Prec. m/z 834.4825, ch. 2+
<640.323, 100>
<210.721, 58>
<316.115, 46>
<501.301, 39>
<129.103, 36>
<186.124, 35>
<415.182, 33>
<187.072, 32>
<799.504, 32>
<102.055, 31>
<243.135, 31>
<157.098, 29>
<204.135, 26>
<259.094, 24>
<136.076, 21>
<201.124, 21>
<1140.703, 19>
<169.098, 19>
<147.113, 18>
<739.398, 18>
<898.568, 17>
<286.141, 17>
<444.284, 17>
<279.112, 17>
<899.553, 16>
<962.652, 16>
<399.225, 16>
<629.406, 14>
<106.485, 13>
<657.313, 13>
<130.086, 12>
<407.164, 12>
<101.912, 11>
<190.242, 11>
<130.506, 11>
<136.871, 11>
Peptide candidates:
1. VGEEIEIVGIK[+57.0215]PTVK [likely]
Assignments: imm. E 102.055; a2 129.103; y1-NH3 130.086; y1 147.113; b2 157.098; b3 286.141; internal-GEE 316.115; internal-EIVG 399.225; b4 415.182; y4 444.284; y5 629.406; b6 657.313; y7 799.504; y8 898.568; y10 1140.703

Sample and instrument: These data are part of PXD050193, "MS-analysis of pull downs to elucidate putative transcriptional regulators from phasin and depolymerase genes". Sample organism: Cupriavidus necator H16. Recorded for this sample: strain: Re2058/pCB113 (derived from H16); material: promoter pull-down eluate from crude protein extract; medium: mineral salts medium with canola oil and urea; treatment: promoter DNA pull-down. The proteins underwent trypsin digestion. Spectrometer: Q Exactive HF. Charge deconvolution was applied to those fragments whose charge was readable.